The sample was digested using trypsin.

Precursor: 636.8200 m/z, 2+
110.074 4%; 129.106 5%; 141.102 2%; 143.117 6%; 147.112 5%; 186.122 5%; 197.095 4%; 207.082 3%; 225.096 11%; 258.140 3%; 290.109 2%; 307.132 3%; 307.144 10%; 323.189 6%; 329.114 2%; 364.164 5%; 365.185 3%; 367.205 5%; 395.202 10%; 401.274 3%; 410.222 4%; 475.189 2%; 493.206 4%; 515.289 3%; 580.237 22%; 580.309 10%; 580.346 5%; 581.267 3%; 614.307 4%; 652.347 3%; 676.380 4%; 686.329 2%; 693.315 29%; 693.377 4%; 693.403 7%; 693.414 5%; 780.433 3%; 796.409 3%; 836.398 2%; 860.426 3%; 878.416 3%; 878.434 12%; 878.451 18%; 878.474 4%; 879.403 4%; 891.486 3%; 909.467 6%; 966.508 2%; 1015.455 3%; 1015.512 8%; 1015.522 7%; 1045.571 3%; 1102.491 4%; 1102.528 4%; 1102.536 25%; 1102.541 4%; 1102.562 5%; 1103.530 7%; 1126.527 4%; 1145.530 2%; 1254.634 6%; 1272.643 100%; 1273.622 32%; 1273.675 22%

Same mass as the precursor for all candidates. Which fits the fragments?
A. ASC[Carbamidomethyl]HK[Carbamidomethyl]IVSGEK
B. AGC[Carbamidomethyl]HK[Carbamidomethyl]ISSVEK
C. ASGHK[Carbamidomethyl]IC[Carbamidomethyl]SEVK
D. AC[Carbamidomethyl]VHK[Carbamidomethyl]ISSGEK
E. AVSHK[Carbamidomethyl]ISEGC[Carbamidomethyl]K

Answer: E

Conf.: probable
Assignments: 693.315 (y6), 580.237 (y5), 878.434 (y7), 580.309 (b5), 395.202 (b4), 307.144 (y2), 1015.512 (y8), 693.403 (b6), 909.467 (b8), 143.117 (a2), 367.205 (a4), 147.112 (y1), 364.164 (y3), 1102.528 (y9), 110.074 (imm. H), 493.206 (y4), 676.380 (b6-NH3), 1126.527 (b10), 860.426 (y7-H2O), 258.140 (b3), 780.433 (b7), 966.508 (b9), 475.189 (y4-H2O)